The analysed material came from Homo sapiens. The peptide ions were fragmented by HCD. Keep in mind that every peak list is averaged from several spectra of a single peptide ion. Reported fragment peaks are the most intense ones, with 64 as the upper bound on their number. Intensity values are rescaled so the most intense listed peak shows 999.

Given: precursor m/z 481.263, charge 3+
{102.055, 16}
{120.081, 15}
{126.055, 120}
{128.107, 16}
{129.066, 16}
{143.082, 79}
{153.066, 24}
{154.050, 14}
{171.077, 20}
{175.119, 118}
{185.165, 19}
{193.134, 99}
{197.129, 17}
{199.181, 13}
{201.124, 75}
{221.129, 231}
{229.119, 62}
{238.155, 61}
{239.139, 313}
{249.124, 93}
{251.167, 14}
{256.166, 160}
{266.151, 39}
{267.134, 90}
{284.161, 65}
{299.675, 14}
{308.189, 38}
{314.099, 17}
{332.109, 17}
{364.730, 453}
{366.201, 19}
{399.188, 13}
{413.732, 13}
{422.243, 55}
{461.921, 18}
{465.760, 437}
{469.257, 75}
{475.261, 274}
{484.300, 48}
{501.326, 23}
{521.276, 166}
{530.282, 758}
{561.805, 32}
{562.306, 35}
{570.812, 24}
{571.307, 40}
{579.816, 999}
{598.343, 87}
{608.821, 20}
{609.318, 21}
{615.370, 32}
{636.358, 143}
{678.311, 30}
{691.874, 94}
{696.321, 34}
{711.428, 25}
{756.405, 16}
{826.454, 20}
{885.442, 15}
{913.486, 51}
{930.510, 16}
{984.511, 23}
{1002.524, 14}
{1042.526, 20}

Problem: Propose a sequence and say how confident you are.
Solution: [Acetyl]-QLVESDINGLRR (99%)

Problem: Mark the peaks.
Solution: 102.06 = immonium E; 143.08 = a1; 171.08 = b1; 175.12 = y1; 201.12 = int VE-CO; 229.12 = int VE; 251.17 = y4²⁺; 256.17 = a2; 266.15 = b2-H2O; 267.13 = b2-NH3; 284.16 = b2; 299.68 = y5-NH3²⁺; 308.19 = y5²⁺; 314.10 = int ESD-H2O; 332.11 = int ESD; 364.73 = y6²⁺; 366.20 = b3-NH3; 413.73 = y7-NH3²⁺; 422.24 = y7²⁺; 465.76 = y8²⁺; 475.26 = p-H2O³⁺; 484.30 = y4-NH3; 501.33 = y4; 521.28 = y9-H2O²⁺; 530.28 = y9²⁺; 570.81 = y10-H2O²⁺; 571.31 = y10-NH3²⁺; 579.82 = y10²⁺; 598.34 = y5-NH3; 615.37 = y5; 636.36 = y11²⁺; 696.32 = b6-H2O; 711.43 = y6-NH3; 826.45 = y7-NH3; 913.49 = y8-NH3; 930.51 = y8; 1042.53 = y9-NH3

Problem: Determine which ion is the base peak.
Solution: The peak at m/z 579.816 comes from y10²⁺, that is, the last 10 residues (VESDINGLRR), charge 2+.

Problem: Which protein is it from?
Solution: Keratin, type I cuticular Ha1 (KRT31, Q15323), residues 153 to 164; the same sequence is also encoded elsewhere (other genes: 2).

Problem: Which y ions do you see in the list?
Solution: y1, y4, y5, y6, y7, y8, y9, y10 and y11.

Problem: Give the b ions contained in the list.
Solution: b1 and b2.